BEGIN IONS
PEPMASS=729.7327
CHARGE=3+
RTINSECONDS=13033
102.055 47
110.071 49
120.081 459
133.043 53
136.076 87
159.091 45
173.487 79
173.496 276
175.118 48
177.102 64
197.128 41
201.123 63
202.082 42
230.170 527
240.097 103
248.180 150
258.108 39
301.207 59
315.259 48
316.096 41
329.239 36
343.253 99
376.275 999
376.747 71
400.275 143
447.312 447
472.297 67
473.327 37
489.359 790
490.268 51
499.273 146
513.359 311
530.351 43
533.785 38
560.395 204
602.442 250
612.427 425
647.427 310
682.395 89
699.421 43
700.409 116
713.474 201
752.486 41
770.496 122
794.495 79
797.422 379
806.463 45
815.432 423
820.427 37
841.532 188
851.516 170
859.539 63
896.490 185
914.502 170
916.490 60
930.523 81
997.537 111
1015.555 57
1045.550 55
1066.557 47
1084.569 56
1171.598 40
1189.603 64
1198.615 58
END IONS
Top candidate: [TMT6plex]-AVLVTGC[Carbamidomethyl]DSGFGFSLAK[TMT6plex] (confidence 0.99)
Formula: C93[13C]8H161N21[15N]2O28S
Mass error: -2.2 ppm
Bonds covered: 15 of 16
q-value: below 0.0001
Matched peaks: F immonium (120.081), C(cam) immonium (133.043), int VT (201.123), intact tag (230.170), b1 (301.207), y1 (376.275), b2 (400.275), y2 (447.312), b3 (513.359), y3 (560.395), b4 (612.427), y4 (647.427), b5 (713.474), b6-H2O (752.486), b6 (770.496), y5 (794.495), y6 (851.516), b7 (930.523), b8 (1045.550), b10-H2O (1171.598), b10 (1189.603)

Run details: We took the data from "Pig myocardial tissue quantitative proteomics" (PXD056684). Species sampled: Sus scrofa domesticus. Sample conditions: strain: Large White; material: myocardial tissue. The digestion used trypsin. Measured on Orbitrap Fusion (HCD).